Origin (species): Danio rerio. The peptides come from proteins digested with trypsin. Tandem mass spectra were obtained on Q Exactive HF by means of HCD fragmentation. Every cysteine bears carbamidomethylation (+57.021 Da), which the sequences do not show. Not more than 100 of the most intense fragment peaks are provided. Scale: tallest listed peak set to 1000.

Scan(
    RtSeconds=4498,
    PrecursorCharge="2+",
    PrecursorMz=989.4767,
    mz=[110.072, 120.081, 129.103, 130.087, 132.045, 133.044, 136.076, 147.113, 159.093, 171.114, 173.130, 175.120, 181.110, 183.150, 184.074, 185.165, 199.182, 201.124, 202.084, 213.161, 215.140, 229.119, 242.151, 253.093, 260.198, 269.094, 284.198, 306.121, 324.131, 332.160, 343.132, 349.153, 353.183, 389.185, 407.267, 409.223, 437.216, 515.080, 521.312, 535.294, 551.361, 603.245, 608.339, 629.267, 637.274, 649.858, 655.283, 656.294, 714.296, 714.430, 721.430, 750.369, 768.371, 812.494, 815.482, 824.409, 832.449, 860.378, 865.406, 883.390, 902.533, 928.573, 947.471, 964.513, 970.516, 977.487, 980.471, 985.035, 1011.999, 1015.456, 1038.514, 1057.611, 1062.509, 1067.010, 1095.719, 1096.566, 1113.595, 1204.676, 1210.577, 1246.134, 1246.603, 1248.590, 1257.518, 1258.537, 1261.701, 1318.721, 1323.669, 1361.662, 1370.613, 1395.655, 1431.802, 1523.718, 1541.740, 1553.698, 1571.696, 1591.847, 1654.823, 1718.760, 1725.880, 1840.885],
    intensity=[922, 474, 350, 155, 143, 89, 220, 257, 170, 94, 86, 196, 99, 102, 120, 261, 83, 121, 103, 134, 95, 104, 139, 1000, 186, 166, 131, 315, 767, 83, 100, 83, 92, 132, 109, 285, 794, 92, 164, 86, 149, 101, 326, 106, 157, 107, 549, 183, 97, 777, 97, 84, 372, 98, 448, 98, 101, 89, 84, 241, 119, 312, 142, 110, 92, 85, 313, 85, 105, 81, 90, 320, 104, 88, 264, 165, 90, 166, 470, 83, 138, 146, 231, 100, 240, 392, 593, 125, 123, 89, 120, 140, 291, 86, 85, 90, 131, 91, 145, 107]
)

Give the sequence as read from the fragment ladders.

The neutral mass calculated from the precursor m/z 989.4767 and charge 2+ is 1976.939 Da.

Series: y; read from: C-terminus; start: water plus a proton (19.018):
y1 147.113: +128.095 = K
y2 260.198: +113.085 = L/I
y3 407.267: +147.069 = F
y4 521.312: +114.045 = N
y5 608.339: +87.027 = S
y6 721.430: +113.091 = L/I
y8 964.513: +243.083 = a gap, perhaps D + Q, or E + N, or G + W
y10 1210.577: +246.064 = a gap, perhaps D + M
y11 1323.669: +113.092 = L/I
y 1541.740: +218.071 = a gap, perhaps A + M(+15.99), or M + S
y 1654.823: +113.083 = L/I
y 1725.880: +71.057 = A
How far from the last y ion to MH+? 252.07 = a gap, perhaps D + H

The b series is read from the N-terminus and starts from a proton (1.007):
b2 253.093: +252.086 = a gap, perhaps D + H
b3 324.131: +71.038 = A
b4 437.216: +113.085 = L/I
b 655.283: +218.067 = a gap, perhaps A + M(+15.99), or M + S
b 768.371: +113.088 = L/I
b 883.390: +115.019 = D
b 1257.518: +374.128 = residues left unassigned
b 1370.613: +113.095 = L/I
b 1571.696: +201.083 = a gap, perhaps N + S
b 1718.760: +147.064 = F
How far from the last b ion to MH+ minus water? 241.18 = a gap, perhaps K + L/I

Across the two ladders, b 883.390 to the complement of y 964.513: 131.05 = M

Reading, N- to C-terminus: [252.086]AL[218.067]LDM[243.083]LSNFLK (unresolved stretches are given as masses). Each L may be isoleucine.

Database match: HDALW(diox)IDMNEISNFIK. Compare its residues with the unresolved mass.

252.086 = HD (calculated 252.086)
218.067 = W(diox) (calculated 218.069)
243.083 = NE (calculated 243.086)
Total: 1976.930 Da calculated, 1976.939 Da from the precursor.

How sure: probable, 90%
Peaks accounted for: 110.072: Imm-H | 120.081: Imm-F | 129.103: y1-H2O | 130.087: y1-NH3 | 147.113: y1 | 159.093: Imm-W | 173.130: int. IS-CO | 184.074: int. SN-H2O | 201.124: int. IS | 202.084: int. SN | 229.119: int. ID | 253.093: b2 | 260.198: y2 | 306.121: b3-H2O | 324.131: b3 | 332.160: int. LW(diox) | 349.153: int. SNF | 407.267: y3 | 409.223: a4 | 437.216: b4 | 521.312: y4 | 608.339: y5 | 629.267: b10++ | 637.274: b5-H2O | 655.283: b5 | 721.430: y6 | 750.369: b6-H2O | 768.371: b6 | 832.449: y7-H2O | 883.390: b7 | 964.513: y8 | 980.471: precursor-H2O++ | 1210.577: y10 | 1257.518: b10 | 1323.669: y11 | 1370.613: b11 | 1523.718: y12-H2O | 1541.740: y12 | 1571.696: b13 | 1654.823: y13 | 1718.760: b14 | 1725.880: y14 | 1840.885: y15